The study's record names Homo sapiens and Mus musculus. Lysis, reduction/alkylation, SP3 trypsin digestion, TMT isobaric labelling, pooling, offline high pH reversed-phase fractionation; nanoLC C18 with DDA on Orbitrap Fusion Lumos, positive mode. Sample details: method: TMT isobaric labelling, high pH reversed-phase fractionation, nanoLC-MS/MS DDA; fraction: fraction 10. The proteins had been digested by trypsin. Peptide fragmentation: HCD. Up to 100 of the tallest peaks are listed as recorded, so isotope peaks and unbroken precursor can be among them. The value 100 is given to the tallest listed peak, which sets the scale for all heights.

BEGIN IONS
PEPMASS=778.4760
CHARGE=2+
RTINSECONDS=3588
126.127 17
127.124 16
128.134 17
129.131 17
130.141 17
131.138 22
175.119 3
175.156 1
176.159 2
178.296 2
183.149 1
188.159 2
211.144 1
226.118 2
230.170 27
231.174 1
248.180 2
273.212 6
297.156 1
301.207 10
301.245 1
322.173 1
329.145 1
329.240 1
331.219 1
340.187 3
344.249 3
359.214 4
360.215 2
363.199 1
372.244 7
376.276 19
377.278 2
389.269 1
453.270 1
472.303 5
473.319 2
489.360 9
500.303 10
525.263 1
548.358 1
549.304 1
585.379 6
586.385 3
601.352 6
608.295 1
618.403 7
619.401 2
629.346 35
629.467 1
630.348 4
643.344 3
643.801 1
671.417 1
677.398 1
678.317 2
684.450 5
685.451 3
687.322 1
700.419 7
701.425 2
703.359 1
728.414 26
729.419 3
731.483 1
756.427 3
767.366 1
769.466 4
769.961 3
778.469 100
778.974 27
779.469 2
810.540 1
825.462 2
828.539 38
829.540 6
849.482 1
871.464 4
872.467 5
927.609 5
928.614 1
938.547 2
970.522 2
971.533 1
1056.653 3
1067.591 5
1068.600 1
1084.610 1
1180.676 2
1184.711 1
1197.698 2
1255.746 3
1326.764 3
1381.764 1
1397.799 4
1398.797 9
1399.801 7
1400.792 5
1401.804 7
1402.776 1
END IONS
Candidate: (+229.16)-AAQEVPIEIK(+229.16) (confidence 0.99)
Elemental formula: C65[13C]8H124N14[15N]2O20 | Mass error: -0.8 ppm | Cleavages seen: 9 of 9 | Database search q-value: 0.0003 | Specificity: one end was not made by the enzyme | Stretches of unproven order: none
Fragment annotation: y5 at 828.539, b4 at 629.346, intact tag at 230.170, b5 at 728.414, tag reporter at 131.138, y1 at 376.276, tag reporter at 126.127, tag reporter at 128.134, tag reporter at 130.141, tag reporter at 129.131, tag reporter at 127.124, b3 at 500.303, b1 at 301.207, y2 at 489.360, y3 at 618.403, b2 at 372.244, a5 at 700.419, a4 at 601.352, y5 isotope at 829.540, a1 at 273.212, b8 at 1067.591, a3 at 472.303, y6 at 927.609, b4 isotope at 630.348, p-H2O²⁺ at 769.466, b5 isotope at 729.419, internal PIE at 340.187, y7 at 1056.653, y9 at 1255.746, a2 at 344.249, b9 at 1180.676, b7 at 938.547, b6 at 825.462, a5 isotope at 701.425, y3 isotope at 619.401, y1 isotope at 377.278, internal PI-CO at 183.149, y4 at 731.483, intact tag isotope at 231.174, internal PI at 211.144, y8 at 1184.711, y6 isotope at 928.614, internal AQE at 329.145, b8 isotope at 1068.600, internal PIEI at 453.270